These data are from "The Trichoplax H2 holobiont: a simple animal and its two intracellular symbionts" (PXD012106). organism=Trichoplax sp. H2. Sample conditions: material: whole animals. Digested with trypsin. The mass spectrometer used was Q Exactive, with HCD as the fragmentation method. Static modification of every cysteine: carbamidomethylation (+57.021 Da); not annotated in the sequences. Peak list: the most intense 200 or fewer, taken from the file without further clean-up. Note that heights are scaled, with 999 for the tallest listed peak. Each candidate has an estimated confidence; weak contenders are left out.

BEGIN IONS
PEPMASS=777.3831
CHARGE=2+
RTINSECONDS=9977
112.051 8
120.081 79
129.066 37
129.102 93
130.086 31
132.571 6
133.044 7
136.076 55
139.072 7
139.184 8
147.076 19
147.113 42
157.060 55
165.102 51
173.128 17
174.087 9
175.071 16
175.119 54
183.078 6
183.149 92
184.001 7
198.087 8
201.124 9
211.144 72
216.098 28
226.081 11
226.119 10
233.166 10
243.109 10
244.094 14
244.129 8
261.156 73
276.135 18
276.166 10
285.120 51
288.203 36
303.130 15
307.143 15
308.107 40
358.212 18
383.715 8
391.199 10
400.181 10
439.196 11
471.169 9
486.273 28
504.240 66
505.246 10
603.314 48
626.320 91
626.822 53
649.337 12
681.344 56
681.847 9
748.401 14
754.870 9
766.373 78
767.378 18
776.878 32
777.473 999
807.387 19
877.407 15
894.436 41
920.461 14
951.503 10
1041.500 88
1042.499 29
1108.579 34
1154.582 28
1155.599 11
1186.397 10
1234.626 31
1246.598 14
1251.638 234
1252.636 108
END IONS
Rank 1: SSQPLFQYVNENK, probability 99%
Modified residues: none
Formula: C69H104N18O23
Calculated monoisotopic mass: 1552.7522 Da
Precursor error: -0.3 ppm
Explained intensity: 56%
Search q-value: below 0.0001
Neutral mass: 1552.752 Da
Residues whose order the peaks leave open: N10-E11
Fragment matches: imm(F) 120.081, y1-H2O+ 129.102, y1-NH3+ 130.086, imm(Y) 136.076, a2+ 147.076, y1+ 147.113, b2-H2O+ 157.060, b2+ 175.071, PL-CO internal 183.149, SQ-H2O internal 198.087, PL internal 211.144, SQ internal 216.098, NE-H2O internal 226.081, QP internal 226.119, NE internal 244.094, y2-NH3+ 244.129, y2+ 261.156, FQ internal 276.135, b3-H2O+ 285.120, b3+ 303.130, PLF internal 358.212, QYV internal 391.199, b4+ 400.181, FQY internal 439.196, QPLF internal 486.273, y4+ 504.240, y4+ M+1 505.246, y5+ 603.314, y10++ 626.320, y10++ M+1 626.822, PLFQY internal 649.337, y11-H2O++ 681.344, y11-H2O++ M+1 681.847, PLFQYV internal 748.401, y6+ 766.373, y6+ M+1 767.378, y7-NH3+ 877.407, y7+ 894.436, y8+ 1041.500, y8+ M+1 1042.499, y9+ 1154.582, y10-NH3+ 1234.626, y10+ 1251.638, y10+ M+1 1252.636